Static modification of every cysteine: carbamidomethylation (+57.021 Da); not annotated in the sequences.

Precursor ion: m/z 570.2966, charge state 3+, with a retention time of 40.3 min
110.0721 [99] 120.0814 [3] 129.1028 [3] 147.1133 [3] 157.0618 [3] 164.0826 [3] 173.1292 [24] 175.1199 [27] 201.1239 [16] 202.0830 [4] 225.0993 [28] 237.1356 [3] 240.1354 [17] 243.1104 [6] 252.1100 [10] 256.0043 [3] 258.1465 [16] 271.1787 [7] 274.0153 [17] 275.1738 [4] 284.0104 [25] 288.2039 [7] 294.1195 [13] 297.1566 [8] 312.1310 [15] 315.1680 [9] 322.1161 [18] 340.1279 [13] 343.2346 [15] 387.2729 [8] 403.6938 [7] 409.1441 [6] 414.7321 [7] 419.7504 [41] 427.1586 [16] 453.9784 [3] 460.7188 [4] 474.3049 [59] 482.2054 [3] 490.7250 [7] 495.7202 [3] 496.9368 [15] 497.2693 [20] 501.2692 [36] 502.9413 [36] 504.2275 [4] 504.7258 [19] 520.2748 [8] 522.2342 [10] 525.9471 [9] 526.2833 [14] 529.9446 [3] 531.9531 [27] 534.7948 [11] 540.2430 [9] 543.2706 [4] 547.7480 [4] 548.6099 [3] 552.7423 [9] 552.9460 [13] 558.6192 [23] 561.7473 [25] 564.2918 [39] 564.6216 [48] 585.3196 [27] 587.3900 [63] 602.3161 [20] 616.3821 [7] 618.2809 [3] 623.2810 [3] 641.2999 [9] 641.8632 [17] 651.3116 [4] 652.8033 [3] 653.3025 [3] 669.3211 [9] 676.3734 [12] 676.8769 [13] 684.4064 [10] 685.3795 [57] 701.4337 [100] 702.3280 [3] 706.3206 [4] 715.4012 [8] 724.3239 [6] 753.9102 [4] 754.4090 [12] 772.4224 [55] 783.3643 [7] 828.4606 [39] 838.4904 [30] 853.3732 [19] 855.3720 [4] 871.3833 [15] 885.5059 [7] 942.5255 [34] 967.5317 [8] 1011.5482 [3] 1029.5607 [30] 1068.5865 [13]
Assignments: 175.1199: y1+, 288.2039: y2+, 387.2729: y3+, 474.3049: y4+, 587.3900: y5+, 701.4337: y6+, 838.4904: y7+, 419.7504: y7++, 967.5317: y8+, 1068.5865: y9+, 534.7948: y9++, 585.3196: y10++, 641.8632: y11++, 685.3795: y12++, 753.9102: y13++, 502.9413: y13+++, 531.9531: y14+++, 340.1279: b3+, 427.1586: b4+, 540.2430: b5+, 871.3833: b8+, 504.7258: b9++, 561.7473: b10++, 271.1787: y2-NH3+, 684.4064: y6-NH3+, 526.2833: y9-NH3++, 676.3734: y12-H2O++, 322.1161: b3-H2O+, 409.1441: b4-H2O+, 522.2342: b5-H2O+, 623.2810: b6-H2O+, 724.3239: b7-H2O+, 853.3732: b8-H2O+, 495.7202: b9-H2O++, 552.7423: b10-H2O++, 652.8033: b12-H2O++, 702.3280: b13-H2O++, 312.1310: a3+, 564.2918: precursor-H2O+++, 564.6216: precursor-NH3+++, 173.1292: int SL-CO, 201.1239: int SL, 225.0993: int SH, 252.1100: int HN, 297.1566: int NLS-H2O, 315.1680: int NLS, 482.2054: int TEHN, 110.0721: H immonium, 653.3025: b12-H2O++ isotope, 676.8769: y12-H2O++ isotope
ID: N[+0.9840]SHSLTTEHNLSVLR
Certainty: 99%
Theoretical neutral mass: 1707.8540 Da; Mass error: +8.2 ppm; Share of listed intensity explained: 65%; From protein: Protein mono-ADP-ribosyltransferase PARP12 (PARP12, Q9H0J9); Protein positions: 114-128; Species: Homo sapiens; Neutral mass: 1707.868 Da; Stretches of unproven order: none

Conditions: The material is from Homo sapiens. Proteins were subjected to digestion with trypsin. The data were collected using HCD fragmentation.